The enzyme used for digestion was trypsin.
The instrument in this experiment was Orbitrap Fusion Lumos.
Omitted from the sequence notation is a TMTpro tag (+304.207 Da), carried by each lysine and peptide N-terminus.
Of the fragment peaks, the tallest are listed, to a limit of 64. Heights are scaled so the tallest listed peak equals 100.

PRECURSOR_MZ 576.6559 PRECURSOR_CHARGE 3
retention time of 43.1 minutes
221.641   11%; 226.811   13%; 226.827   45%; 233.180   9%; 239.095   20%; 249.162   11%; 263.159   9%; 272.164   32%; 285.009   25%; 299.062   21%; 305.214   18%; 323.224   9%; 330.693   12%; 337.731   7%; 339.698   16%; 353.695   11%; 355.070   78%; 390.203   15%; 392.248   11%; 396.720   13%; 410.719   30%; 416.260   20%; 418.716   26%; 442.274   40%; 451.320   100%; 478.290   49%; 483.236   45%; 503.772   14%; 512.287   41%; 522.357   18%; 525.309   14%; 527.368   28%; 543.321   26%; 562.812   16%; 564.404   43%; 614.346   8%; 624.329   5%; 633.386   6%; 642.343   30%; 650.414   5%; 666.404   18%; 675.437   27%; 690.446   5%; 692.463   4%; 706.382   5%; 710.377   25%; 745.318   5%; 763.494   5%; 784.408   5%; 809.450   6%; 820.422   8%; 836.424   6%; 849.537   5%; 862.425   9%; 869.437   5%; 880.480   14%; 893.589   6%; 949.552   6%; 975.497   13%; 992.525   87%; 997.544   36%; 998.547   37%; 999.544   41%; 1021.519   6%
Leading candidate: SSYHADLQAK [99%]
PTMs: only the fixed ones
Calculated mass: 1726.9499 Da
Matched intensity: 21%
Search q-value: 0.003
Measured neutral mass: 1726.946 Da
Labelled peaks: y1 +K = 451.320; y2 +A = 522.357; y3 +Q = 650.414; y4 +L = 763.494; y6 +AD = 949.552; b1 +S = 392.248; b3 +SY = 642.343; b4++ +H = 390.203; b6++ +AD = 483.236; y3-NH3 = 633.386; b3-H2O = 624.329; a3 = 614.346; tag ion = 305.214